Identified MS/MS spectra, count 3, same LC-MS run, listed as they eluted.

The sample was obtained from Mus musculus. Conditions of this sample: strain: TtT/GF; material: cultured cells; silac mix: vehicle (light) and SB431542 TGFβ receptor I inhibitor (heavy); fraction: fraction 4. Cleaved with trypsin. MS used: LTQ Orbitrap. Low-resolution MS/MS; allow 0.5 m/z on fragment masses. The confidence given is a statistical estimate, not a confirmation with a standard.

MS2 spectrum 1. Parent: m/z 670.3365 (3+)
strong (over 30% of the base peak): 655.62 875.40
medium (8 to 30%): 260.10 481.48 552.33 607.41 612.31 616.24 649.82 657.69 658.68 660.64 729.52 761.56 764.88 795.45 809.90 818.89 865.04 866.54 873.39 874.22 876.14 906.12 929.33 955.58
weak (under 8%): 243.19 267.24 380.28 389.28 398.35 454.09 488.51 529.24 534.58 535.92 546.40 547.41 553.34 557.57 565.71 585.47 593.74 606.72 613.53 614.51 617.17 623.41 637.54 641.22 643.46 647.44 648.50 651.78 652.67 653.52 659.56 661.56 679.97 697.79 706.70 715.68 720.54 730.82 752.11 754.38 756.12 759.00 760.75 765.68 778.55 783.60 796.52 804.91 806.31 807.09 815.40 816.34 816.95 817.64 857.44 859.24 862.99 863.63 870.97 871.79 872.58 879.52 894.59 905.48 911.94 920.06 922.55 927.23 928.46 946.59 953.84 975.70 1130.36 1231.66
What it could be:
1. VC[+57.0215]IDSEHSSDTLLATLNK[+6.0201]: almost certain
Theoretical neutral mass: 2007.9878 Da
Organism: Mus musculus
Neutral mass: 2007.988 Da
Stretches of unproven order: D4-S8, S9-D10
Assignments:
ion	m/z
y2	267.24
y3	380.28
y4	481.48
y5	552.33
y7	778.55
y8	879.52
y15 2+	818.89
y16 2+	875.40
y17 2+	955.58
b2	260.10
b8	928.46
b10	1130.36
b11 2+	616.24
b13 2+	729.52
b14 2+	764.88
b17 2+	929.33
y15-H2O 2+	809.90
y16-H2O 2+	866.54
b11-H2O 2+	607.41
y14 2+ or y7-NH3	761.56
y5 isotope	553.34

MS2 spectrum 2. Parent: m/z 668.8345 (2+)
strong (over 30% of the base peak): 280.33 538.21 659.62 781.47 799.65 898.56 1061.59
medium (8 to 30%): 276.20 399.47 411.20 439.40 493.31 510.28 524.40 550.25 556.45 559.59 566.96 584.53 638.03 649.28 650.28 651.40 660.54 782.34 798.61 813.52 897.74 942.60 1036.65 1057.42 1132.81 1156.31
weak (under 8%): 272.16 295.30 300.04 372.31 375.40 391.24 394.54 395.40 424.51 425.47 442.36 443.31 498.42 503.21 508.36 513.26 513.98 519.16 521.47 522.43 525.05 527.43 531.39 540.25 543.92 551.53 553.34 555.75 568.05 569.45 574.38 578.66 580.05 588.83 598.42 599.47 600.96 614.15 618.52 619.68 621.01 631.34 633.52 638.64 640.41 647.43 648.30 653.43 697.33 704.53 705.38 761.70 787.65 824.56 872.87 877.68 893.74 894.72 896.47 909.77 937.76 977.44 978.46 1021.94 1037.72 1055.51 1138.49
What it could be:
1. GFAYVQFEDVR[+6.0201]: almost certain
Theoretical neutral mass: 1335.6555 Da
Neutral mass: 1335.654 Da
Stretches of unproven order: G1-F2, Q6-F7, V10-R11
Assignments:
ion	m/z
y2	280.33
y3	395.40
y4	524.40
y6	799.65
y7	898.56
y8	1061.59
y9	1132.81
y9 2+	566.96
b3	276.20
b4	439.40
b5	538.21
b7	813.52
b8	942.60
b9	1057.42
y5-H2O	653.43
b6-NH3	649.28
a4	411.20
precursor-H2O 2+	659.62

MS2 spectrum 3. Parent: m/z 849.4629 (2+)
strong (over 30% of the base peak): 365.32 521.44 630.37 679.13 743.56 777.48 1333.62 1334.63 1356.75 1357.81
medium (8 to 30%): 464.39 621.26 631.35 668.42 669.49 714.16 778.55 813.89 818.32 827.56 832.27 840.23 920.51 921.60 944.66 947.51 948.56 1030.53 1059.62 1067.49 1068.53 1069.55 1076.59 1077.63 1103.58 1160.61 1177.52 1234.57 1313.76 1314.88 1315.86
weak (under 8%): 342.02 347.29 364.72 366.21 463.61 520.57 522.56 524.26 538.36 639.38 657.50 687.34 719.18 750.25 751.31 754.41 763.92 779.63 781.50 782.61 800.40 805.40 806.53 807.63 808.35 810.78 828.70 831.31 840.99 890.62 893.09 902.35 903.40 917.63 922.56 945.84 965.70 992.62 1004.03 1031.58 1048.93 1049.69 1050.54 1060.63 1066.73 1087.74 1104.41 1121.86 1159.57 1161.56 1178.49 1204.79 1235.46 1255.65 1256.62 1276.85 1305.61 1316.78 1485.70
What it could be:
1. LVEPVTDYLFGVPSR[+6.0201]: almost certain
Theoretical neutral mass: 1696.9132 Da
Organism: Mus musculus
Neutral mass: 1696.911 Da
Stretches of unproven order: L1-V2, P13-R15
Assignments:
ion	m/z
y3	365.32
y4	464.39
y5	521.44
y6	668.42
y7	781.50
y8	944.66
y9	1059.62
y10	1160.61
y11 2+	630.37
y12	1356.75
y12 2+	679.13
y13	1485.70
y13 2+	743.56
b5	538.36
b6	639.38
b7	754.41
b8	917.63
b9	1030.53
b10	1177.52
b11	1234.57
b12	1333.62
y3-H2O	347.29
b6-H2O	621.26
b10-H2O	1159.57
b12-H2O	1315.86
precursor-H2O 2+	840.23
y3 isotope	366.21
y5 isotope	522.56
y6 isotope	669.49
y8 isotope	945.84
b9 isotope	1031.58
y9 isotope	1060.63
y10 isotope	1161.56
b10 isotope	1178.49
b11 isotope	1235.46
b12-H2O isotope	1316.78
b12 isotope	1334.63
y12 isotope	1357.81